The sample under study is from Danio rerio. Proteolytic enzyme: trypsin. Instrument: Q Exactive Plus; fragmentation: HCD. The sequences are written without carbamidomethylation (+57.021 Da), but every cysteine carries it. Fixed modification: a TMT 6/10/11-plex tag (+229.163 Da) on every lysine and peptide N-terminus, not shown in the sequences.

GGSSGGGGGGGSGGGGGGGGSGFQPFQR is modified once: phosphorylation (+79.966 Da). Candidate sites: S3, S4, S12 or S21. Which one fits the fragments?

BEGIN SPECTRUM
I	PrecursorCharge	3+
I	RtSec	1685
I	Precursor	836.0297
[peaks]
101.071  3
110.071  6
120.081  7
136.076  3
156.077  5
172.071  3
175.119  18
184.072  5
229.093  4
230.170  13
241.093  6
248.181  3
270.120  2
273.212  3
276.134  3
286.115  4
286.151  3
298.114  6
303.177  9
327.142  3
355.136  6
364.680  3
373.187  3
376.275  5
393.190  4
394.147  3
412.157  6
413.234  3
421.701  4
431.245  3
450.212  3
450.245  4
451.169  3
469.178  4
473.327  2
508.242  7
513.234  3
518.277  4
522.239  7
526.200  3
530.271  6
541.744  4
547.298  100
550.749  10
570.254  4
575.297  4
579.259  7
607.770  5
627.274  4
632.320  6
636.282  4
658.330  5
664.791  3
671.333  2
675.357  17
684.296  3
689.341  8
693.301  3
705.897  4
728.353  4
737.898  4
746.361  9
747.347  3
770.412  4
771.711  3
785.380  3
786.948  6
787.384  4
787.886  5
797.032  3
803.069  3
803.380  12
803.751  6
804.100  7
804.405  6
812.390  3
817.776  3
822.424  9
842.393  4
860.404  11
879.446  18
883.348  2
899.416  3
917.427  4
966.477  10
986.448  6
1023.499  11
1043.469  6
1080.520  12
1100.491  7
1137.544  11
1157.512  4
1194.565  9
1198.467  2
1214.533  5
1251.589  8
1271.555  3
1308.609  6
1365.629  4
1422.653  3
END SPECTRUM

The site that agrees with b7 at 689.341, b8 at 746.361 and b10 at 860.404 is S12 and not S4. Ion evidence (b7 at 689.341, b8 at 746.361 and b10 at 860.404) fits S12, not S3. With the modification on S12 there is a fit to y9 at 1023.499, y10 at 1080.520 and y11 at 1137.544; with it on S21 there is not. So it is S12: GGSSGGGGGGGS(ph)GGGGGGGGSGFQPFQR.

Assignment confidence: 0.99
Fragment annotation:
101.071 Imm-Q
120.081 Imm-F
172.071 internal-GGG
175.119 y1
229.093 internal-GGGG
230.170 cleaved tag
276.134 internal-FQ
286.151 y2-NH3
303.177 y2
373.187 internal-FQP
413.234 b3-H2O
431.245 b3
450.245 y3
518.277 b4
530.271 y4-NH3
547.298 y4
575.297 b5
632.320 b6
658.330 y5-NH3
671.333 b7-H2O
675.357 y5
689.341 b7
728.353 b8-H2O
746.361 b8
785.380 b9-H2O
803.380 b9
822.424 y6
842.393 b10-H2O
860.404 b10
879.446 y7
899.416 b11-H2O
917.427 b11
966.477 y8
986.448 b12-H3PO4
1023.499 y9
1043.469 b13-H3PO4
1080.520 y10
1100.491 b14-H3PO4
1137.544 y11
1157.512 b15-H3PO4
1194.565 y12
1198.467 b14
1214.533 b16-H3PO4
1251.589 y13
1271.555 b17-H3PO4
1308.609 y14
1365.629 y15
1422.653 y16